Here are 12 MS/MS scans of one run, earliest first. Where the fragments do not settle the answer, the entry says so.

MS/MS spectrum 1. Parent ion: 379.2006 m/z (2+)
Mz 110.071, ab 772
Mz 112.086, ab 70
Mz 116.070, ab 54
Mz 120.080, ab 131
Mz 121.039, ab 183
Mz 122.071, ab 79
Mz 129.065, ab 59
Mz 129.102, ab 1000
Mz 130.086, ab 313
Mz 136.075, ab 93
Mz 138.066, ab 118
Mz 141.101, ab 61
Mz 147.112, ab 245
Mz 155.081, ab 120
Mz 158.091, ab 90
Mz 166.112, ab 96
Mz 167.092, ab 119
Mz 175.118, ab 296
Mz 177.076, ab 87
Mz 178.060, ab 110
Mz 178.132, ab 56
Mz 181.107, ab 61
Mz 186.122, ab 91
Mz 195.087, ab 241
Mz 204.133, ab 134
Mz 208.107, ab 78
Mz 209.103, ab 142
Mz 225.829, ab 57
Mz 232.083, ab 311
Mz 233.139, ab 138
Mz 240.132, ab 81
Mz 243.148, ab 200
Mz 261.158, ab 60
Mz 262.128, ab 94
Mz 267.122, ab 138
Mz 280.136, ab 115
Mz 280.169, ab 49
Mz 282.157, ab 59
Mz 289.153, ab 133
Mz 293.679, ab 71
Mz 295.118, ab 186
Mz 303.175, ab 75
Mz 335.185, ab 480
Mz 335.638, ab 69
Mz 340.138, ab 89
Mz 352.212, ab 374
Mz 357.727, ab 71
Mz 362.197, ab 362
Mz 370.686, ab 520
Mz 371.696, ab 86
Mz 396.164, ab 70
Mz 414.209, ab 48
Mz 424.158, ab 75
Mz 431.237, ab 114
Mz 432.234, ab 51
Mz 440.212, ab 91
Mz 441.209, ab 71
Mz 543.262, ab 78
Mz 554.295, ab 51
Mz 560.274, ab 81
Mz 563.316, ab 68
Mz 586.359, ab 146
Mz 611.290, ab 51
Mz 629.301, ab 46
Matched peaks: none
Likeliest peptide: unknown

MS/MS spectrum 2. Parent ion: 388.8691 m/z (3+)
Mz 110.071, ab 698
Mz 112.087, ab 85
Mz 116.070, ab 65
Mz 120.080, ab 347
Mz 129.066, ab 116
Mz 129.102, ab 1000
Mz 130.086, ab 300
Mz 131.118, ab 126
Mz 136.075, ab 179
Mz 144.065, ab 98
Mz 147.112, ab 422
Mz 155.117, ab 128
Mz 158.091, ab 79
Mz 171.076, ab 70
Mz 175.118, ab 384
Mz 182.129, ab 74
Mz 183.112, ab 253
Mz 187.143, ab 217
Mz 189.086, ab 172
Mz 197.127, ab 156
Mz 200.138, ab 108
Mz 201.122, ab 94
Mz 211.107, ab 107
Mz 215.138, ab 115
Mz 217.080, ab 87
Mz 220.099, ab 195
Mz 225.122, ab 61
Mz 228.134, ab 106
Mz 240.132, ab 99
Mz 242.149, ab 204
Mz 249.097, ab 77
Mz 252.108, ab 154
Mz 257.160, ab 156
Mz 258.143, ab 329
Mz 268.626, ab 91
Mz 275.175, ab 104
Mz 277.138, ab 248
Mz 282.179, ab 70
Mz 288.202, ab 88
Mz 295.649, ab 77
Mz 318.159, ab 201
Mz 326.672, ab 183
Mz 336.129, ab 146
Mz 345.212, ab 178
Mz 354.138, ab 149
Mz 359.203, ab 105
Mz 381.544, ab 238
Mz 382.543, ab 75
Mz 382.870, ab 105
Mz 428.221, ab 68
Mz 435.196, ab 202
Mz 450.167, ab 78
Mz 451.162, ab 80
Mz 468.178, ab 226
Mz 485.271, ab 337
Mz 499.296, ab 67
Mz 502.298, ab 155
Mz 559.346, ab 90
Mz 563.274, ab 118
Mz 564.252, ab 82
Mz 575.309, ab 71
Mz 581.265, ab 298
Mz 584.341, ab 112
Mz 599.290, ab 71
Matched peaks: 110.071: immonium H | 129.102: y1-H2O | 130.086: y1-NH3 | 147.112: y1 | 189.086: a2 | 217.080: b2 | 257.160: y2-H2O | 258.143: y2-NH3 | 275.175: y2 | 336.129: b3-H2O | 354.138: b3 | 382.870: precursor-H2O(3+) | 450.167: b4-H2O | 451.162: b4-NH3 | 468.178: b4 | 485.271: y4 | 581.265: b5 | 584.341: y5
Likeliest peptide: SEHNLVN(-nh3)IQK, 60%; something unlisted, 40%

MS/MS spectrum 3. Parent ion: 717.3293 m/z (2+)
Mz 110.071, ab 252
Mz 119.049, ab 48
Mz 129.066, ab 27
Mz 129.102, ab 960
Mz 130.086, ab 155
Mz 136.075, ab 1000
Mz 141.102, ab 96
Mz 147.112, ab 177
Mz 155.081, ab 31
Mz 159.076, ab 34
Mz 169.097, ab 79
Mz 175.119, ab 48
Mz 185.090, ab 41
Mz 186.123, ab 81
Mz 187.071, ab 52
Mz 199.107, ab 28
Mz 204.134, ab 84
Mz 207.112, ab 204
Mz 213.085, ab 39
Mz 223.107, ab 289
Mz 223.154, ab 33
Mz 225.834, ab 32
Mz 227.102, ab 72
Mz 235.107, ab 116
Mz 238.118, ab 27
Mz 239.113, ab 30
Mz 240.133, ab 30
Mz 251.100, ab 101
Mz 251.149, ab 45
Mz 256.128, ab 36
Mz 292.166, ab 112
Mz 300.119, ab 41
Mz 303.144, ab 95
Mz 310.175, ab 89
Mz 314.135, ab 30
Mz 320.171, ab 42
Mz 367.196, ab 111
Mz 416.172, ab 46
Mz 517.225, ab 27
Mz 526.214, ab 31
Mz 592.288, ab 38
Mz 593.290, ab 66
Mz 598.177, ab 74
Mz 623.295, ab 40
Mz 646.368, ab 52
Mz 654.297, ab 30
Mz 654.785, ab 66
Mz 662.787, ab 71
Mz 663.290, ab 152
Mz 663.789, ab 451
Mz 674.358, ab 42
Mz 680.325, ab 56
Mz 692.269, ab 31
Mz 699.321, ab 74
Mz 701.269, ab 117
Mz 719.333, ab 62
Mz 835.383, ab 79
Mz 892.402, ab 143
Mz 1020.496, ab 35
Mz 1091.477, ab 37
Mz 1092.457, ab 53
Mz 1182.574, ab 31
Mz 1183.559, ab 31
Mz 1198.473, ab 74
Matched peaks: 129.102: y1-H2O | 130.086: y1-NH3 | 136.075: immonium Y | 147.112: y1 | 223.107: a2 | 251.100: b2 | 292.166: y2-H2O | 300.119: internal PDS | 310.175: y2 | 592.288: y9(2+) | 593.290: y4 | 663.290: y5-NH3 | 680.325: y5 | 892.402: y7 | 1020.496: y8 | 1183.559: y9
Likeliest peptide: SYYKPDSPE(cam)YK, 75%; something unlisted, 25%

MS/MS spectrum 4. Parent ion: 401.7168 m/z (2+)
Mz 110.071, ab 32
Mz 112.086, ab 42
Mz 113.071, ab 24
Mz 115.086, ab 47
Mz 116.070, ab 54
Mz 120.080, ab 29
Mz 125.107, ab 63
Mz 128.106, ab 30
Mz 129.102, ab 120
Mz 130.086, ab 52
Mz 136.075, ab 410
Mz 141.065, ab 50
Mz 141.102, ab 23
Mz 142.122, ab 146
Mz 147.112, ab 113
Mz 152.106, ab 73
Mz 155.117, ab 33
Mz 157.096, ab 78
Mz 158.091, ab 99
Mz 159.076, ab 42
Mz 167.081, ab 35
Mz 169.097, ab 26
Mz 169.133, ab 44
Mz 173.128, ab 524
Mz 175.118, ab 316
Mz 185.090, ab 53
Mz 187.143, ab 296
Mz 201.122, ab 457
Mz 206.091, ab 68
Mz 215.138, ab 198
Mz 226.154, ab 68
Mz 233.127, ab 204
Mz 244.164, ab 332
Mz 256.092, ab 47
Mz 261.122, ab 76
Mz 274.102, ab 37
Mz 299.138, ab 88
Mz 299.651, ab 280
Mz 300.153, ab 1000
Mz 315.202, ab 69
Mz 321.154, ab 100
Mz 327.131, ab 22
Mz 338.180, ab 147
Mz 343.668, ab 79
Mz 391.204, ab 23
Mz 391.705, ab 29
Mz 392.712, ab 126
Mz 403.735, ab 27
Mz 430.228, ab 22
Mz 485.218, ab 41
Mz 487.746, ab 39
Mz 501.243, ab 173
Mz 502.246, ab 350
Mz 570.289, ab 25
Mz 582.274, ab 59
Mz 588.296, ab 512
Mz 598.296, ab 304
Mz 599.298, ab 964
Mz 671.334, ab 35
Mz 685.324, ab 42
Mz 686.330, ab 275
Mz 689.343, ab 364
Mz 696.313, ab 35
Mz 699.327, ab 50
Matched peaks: 129.102: y1-H2O | 130.086: y1-NH3 | 147.112: y1 | 187.143: a2 | 215.138: b2 | 226.154: y2-H2O | 244.164: y2 | 256.092: internal GTD-H2O | 274.102: internal GTD | 315.202: y3 | 392.712: precursor-H2O(2+) | 430.228: y4 | 570.289: y6-H2O | 588.296: y6 | 671.334: y7-H2O | 689.343: y7
Likeliest peptide: LTGTDAPK, 99%

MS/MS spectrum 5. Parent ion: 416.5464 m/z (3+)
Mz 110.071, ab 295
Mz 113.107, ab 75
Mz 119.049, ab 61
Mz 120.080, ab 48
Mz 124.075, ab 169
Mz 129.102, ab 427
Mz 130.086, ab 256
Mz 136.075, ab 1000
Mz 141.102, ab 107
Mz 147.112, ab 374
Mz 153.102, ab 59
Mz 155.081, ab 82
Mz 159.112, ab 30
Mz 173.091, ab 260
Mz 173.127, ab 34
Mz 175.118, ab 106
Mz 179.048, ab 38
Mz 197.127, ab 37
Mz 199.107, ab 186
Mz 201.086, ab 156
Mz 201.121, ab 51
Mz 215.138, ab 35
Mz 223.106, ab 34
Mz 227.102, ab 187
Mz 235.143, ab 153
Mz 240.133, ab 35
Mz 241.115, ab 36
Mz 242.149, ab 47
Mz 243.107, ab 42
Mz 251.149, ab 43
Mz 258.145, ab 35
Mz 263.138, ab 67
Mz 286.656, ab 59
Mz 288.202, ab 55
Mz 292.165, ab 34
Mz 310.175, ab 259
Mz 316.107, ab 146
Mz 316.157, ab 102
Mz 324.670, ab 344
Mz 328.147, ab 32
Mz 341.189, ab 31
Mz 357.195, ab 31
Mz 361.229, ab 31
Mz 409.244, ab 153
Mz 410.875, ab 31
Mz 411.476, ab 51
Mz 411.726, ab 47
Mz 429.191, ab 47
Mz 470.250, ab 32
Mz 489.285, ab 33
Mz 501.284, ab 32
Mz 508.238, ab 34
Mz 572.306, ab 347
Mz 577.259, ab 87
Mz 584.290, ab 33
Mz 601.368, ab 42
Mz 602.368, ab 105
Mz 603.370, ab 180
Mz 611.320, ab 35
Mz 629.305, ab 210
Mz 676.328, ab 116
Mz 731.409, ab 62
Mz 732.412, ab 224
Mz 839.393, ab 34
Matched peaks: 129.102: y1-H2O | 130.086: y1-NH3 | 136.075: immonium Y | 147.112: y1 | 173.091: b3(2+) | 235.143: internal VY-CO | 240.133: b2-H2O | 241.115: b2-NH3 | 258.145: b2 | 263.138: internal VY | 286.656: y4(2+) | 292.165: y2-H2O | 310.175: y2 | 328.147: b3-NH3 | 409.244: y3 | 410.875: precursor-NH3(3+) | 508.238: b4 | 572.306: y4 | 577.259: b5 | 676.328: b6 | 839.393: b7
Likeliest peptide: KESYS(-h2o)VYVYK, 85%; something unlisted, 15%

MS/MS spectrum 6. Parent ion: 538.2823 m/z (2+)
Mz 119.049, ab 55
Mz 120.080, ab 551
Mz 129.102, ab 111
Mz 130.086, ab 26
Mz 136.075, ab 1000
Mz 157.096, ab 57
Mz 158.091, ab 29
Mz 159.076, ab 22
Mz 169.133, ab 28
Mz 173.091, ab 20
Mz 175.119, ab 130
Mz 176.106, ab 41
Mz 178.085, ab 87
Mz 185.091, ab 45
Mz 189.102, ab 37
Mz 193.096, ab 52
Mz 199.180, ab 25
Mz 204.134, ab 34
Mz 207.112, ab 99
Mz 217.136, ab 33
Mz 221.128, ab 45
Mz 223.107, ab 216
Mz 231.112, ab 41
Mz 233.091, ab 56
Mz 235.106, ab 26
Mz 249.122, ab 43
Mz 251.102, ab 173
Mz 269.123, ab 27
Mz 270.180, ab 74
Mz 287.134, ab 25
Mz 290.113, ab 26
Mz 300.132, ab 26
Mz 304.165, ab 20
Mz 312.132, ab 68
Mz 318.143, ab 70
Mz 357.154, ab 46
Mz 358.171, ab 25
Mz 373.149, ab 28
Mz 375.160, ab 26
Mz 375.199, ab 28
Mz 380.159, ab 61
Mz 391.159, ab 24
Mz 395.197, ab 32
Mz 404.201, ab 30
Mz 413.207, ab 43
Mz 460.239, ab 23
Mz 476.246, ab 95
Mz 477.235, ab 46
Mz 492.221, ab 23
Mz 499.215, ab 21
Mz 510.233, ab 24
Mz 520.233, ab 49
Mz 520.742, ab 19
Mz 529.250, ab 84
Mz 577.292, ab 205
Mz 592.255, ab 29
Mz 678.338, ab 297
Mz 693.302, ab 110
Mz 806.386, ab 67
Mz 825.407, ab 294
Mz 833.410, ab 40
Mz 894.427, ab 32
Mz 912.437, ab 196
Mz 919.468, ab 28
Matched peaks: 129.102: a2 | 130.086: y1-NH3 | 157.096: b2 | 270.180: b3 | 460.239: y8(2+) | 592.255: y5 | 693.302: y6 | 806.386: y7 | 919.468: y8
Likeliest peptide: GVLLTDGSE(cam)K, 35%; something unlisted, 65%

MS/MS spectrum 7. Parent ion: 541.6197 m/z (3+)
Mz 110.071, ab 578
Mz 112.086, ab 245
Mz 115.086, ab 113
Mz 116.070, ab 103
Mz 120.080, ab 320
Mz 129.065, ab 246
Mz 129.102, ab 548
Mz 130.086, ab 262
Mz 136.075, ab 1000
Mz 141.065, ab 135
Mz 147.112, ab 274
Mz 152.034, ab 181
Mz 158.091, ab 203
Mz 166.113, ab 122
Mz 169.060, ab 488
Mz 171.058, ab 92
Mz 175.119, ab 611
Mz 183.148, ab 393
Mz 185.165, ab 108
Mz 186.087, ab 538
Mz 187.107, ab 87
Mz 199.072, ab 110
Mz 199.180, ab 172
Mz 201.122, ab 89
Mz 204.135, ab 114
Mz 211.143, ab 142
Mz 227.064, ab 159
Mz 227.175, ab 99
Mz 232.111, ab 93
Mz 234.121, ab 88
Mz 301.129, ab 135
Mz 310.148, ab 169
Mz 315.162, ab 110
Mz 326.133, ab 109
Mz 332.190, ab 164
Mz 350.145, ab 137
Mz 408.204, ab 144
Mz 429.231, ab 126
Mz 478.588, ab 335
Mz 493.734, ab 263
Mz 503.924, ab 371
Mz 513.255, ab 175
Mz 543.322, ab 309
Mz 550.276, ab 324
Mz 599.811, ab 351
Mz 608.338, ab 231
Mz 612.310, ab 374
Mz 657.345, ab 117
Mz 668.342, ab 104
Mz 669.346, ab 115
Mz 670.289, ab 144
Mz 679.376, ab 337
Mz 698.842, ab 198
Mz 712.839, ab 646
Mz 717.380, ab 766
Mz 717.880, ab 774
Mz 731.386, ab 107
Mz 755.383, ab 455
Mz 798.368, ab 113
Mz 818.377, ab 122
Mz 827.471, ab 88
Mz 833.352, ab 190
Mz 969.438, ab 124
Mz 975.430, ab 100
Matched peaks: 112.086: immonium R-NH3 | 158.091: y1-NH3 | 166.113: y2(2+) | 175.119: y1 | 199.180: a2 | 227.175: b2 | 408.204: y6(2+) | 493.734: y8(2+) | 503.924: y13(3+) | 550.276: y9(2+) | 599.811: y10(2+) | 698.842: y12(2+) | 755.383: y13(2+) | 798.368: y6-NH3 | 969.438: y8-NH3
Likeliest peptide: IITD(-h2o)VIGNPEEERR, 50%; IIT(-h2o)DVIGNPEEERR, 40%
The site of the modification is ambiguous.

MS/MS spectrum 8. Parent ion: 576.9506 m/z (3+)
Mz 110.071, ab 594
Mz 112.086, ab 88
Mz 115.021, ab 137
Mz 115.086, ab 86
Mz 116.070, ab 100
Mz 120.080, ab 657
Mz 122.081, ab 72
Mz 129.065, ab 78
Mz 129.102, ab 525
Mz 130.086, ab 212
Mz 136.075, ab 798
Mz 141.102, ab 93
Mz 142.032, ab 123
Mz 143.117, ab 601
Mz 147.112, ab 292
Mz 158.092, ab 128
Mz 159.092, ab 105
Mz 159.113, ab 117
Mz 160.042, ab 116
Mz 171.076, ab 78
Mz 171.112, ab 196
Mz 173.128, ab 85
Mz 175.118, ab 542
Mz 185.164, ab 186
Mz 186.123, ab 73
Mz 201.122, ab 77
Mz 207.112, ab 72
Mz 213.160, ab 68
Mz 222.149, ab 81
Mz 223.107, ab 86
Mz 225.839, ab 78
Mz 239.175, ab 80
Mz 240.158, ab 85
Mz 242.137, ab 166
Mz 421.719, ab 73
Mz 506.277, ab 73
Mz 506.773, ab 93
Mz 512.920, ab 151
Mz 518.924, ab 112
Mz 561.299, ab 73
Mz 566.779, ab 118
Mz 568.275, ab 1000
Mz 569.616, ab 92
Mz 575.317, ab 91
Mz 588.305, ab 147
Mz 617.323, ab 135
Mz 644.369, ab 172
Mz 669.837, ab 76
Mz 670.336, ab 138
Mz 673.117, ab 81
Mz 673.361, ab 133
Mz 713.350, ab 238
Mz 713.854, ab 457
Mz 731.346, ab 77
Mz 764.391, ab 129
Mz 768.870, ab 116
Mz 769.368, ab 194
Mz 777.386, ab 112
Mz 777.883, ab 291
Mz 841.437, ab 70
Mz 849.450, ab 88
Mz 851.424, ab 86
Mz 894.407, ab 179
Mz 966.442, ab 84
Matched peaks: 120.080: immonium F | 129.102: y1-H2O | 130.086: y1-NH3 | 147.112: y1 | 158.092: b2-H2O(2+) | 575.317: b4 | 617.323: y5 | 764.391: y6 | 851.424: y7 | 966.442: y8
Likeliest peptide: K(cam)FLESTDSFNNELK, 20%; (cam)-KFLESTDSFNNELK, 15%; something unlisted, 65%
The site of the modification is ambiguous.

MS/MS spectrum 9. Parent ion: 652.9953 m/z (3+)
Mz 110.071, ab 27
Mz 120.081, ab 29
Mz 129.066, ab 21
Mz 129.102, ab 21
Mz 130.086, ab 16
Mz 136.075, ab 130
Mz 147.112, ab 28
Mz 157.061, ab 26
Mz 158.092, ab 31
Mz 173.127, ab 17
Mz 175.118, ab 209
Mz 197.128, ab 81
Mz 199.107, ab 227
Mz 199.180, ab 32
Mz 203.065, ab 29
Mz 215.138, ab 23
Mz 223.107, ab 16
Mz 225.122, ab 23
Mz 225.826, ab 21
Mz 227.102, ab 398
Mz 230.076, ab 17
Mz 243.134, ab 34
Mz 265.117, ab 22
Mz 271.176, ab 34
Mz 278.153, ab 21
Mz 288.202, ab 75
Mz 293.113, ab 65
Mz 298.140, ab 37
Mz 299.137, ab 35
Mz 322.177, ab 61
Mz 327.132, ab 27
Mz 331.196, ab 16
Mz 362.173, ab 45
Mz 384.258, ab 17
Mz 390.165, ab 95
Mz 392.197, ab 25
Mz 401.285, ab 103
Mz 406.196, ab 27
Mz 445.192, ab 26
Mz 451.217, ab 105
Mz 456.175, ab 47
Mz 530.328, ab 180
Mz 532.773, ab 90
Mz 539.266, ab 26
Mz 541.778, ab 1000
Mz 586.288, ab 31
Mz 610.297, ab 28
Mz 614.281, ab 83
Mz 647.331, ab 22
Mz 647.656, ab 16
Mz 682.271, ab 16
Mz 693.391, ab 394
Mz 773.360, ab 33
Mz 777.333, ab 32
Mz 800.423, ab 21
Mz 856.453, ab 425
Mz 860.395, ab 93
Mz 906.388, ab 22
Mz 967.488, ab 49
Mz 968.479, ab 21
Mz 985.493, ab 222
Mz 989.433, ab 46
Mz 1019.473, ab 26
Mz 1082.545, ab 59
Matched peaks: none
Likeliest peptide: not identified

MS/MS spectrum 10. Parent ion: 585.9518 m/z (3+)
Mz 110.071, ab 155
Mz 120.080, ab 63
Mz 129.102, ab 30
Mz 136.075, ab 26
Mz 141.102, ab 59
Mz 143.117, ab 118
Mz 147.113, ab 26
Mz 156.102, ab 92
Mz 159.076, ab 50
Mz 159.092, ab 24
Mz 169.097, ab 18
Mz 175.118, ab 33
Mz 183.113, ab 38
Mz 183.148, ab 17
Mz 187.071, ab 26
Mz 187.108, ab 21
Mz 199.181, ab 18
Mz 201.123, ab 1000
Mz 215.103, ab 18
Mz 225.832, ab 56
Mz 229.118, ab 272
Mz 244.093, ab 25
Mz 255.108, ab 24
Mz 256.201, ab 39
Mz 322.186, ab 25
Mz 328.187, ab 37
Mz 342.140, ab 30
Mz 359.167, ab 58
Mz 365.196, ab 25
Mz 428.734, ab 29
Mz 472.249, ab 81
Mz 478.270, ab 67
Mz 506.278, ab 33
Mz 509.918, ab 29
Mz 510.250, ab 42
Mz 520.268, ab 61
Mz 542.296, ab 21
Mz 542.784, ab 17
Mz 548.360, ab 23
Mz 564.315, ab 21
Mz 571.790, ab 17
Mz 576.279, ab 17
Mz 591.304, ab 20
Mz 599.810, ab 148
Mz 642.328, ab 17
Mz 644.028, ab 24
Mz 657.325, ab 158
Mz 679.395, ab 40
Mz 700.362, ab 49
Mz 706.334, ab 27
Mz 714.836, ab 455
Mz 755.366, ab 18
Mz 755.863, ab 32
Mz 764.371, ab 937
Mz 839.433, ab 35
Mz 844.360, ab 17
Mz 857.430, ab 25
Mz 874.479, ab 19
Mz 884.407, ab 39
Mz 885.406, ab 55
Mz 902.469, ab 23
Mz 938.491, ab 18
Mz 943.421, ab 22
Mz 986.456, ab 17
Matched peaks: 175.118: y1 | 187.108: internal VD-CO | 201.123: a2 | 215.103: internal VD | 229.118: b2 | 244.093: internal NE | 255.108: y2-NH3 | 328.187: b3 | 342.140: y3-NH3 | 359.167: y3 | 428.734: y7(2+) | 472.249: y4 | 478.270: y8(2+) | 509.918: y13(3+) | 510.250: y13(3+)+i | 542.784: y9(2+) | 599.810: y10(2+) | 657.325: y11(2+) | 700.362: y6 | 714.836: y12(2+) | 755.366: y13-H2O(2+) | 755.863: y13-NH3(2+) | 764.371: y13(2+) | 839.433: y7-NH3
Likeliest peptide: DIVDDNEVRDLISD(-h2o)R, 80%; DIVDDNEVRDLIS(-h2o)DR, 10%
The site of the modification is ambiguous.

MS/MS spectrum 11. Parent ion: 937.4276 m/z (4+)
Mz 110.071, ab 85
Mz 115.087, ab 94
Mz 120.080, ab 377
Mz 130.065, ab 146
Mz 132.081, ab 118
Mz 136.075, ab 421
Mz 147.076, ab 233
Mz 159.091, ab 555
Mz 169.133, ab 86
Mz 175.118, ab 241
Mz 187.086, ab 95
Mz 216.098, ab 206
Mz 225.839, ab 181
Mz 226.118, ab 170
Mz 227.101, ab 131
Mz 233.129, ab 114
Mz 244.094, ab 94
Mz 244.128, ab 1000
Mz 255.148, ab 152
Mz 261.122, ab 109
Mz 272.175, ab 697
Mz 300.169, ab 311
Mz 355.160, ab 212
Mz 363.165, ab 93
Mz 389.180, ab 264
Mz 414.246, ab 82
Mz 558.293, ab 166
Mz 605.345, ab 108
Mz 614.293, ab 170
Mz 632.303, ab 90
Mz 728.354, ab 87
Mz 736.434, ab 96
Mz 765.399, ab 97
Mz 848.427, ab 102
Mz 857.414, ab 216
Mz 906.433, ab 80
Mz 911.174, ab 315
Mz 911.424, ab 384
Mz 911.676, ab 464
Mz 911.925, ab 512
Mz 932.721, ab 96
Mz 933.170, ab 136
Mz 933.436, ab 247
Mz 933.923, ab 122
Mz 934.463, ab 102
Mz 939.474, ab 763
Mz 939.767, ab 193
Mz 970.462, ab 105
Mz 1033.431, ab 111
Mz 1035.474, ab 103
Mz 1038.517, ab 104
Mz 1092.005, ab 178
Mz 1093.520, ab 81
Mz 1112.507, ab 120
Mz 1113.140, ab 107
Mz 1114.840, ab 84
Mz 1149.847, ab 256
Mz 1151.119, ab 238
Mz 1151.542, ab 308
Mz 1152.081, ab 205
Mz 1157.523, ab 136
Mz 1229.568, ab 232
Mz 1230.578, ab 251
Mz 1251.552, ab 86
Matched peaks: 120.080: immonium F | 136.075: immonium Y | 159.091: immonium W | 175.118: y1 | 272.175: a2 | 300.169: b2 | 605.345: y5 | 848.427: y13(2+) | 933.170: precursor-NH3(4+) | 970.462: y15(2+) | 1092.005: y17(2+) | 1149.847: y27(3+) | 1157.523: y18(2+) | 1229.568: b10-H2O | 1230.578: b10-NH3
Likeliest peptide: WILDTDIFNEWMNEEDYEVDENRK(cam)PVSFR, 20%; WILDTDIFNEWMNEEDYE(cam)VDENRKPVSFR, 5%; WILDTDIFNEWMNEEDYEVDE(cam)NRKPVSFR, 5%; something unlisted, 70%
The site of the modification is ambiguous.

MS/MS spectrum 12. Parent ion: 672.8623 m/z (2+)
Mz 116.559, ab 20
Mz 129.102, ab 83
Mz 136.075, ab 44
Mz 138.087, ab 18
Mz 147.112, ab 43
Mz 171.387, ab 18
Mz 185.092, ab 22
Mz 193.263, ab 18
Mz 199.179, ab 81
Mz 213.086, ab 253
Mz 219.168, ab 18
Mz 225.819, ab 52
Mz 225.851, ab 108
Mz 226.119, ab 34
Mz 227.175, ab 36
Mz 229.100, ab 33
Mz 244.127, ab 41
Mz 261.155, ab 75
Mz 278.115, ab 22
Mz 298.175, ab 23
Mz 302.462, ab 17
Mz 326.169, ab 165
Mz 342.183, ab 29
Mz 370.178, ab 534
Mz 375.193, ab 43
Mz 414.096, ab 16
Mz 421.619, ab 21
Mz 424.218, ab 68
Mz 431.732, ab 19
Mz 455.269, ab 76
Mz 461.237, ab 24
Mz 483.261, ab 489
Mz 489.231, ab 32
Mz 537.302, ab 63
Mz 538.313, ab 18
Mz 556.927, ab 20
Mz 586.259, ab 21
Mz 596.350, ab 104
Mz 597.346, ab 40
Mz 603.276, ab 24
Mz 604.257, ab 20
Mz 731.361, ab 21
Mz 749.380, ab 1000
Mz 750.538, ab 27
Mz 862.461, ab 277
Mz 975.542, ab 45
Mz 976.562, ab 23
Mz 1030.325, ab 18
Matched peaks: 129.102: y1-H2O | 136.075: immonium Y | 147.112: y1 | 185.092: internal PD-CO | 199.179: internal IL-CO | 213.086: internal PD | 227.175: internal IL | 229.100: a2 | 244.127: y2-NH3 | 261.155: y2 | 278.115: internal YN | 326.169: internal IPD | 342.183: a3 | 370.178: b3 | 375.193: y6(2+) | 424.218: y3 | 431.732: y7(2+) | 455.269: a4 | 483.261: b4 | 489.231: internal PDIY | 537.302: y4 | 596.350: b5 | 603.276: internal PDIYN | 731.361: y6-H2O | 749.380: y6 | 862.461: y7 | 975.542: y8
Likeliest peptide: C(pyrocam)ILLIPDIYNK, 70%; something unlisted, 30%

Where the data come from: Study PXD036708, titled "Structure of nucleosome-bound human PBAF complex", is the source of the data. The sample under study is from Homo sapiens. The sample: strain: Expi293F; material: purified recombinant PBAF complex bound to acetylated nucleosome; treatment: DSS cross-linking with ADP-BeF3. Protease used: trypsin. Run on Q Exactive, fragmented with HCD.